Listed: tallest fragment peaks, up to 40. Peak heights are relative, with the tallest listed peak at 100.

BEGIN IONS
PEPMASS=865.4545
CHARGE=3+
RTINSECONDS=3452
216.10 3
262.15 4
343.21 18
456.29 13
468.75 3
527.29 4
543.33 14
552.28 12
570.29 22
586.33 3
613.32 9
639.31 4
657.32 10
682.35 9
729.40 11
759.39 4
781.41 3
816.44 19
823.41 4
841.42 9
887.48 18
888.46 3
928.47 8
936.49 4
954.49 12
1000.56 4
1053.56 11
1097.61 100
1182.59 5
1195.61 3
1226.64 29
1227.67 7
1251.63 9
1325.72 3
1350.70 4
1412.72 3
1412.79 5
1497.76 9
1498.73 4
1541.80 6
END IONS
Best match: QSSPGISPSLVESVEPLASWSLPAR (98%)
Formula: C115H184N30O38
Precursor mass error: +1.1 ppm
Cleavages seen: 17 of 24
Fragment annotation:
b2: 216.10
y3: 343.21
y4: 456.29
y5: 543.33
b6-H2O: 552.28
b6: 570.29
PSLVES internal: 613.32
b7-H2O: 639.31
b7: 657.32
y6: 729.40
y7: 816.44
b9-H2O: 823.41
b9: 841.42
y8: 887.48
b10-H2O: 936.49
b10: 954.49
y9: 1000.56
b11: 1053.56
y10: 1097.61
b12: 1182.59
y11: 1226.64
y11 M+1: 1227.67
b13-H2O: 1251.63
y12: 1325.72
b14-H2O: 1350.70
y13: 1412.72
b15: 1497.76
y14: 1541.80

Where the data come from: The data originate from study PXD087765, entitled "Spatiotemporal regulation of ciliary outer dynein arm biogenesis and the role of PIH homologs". The sample originates from Trypanosoma brucei. Recorded for this sample: genotype: PIH1D1 RNAi knockdown. Digestion enzyme: trypsin. Instrument = TripleTOF 5600.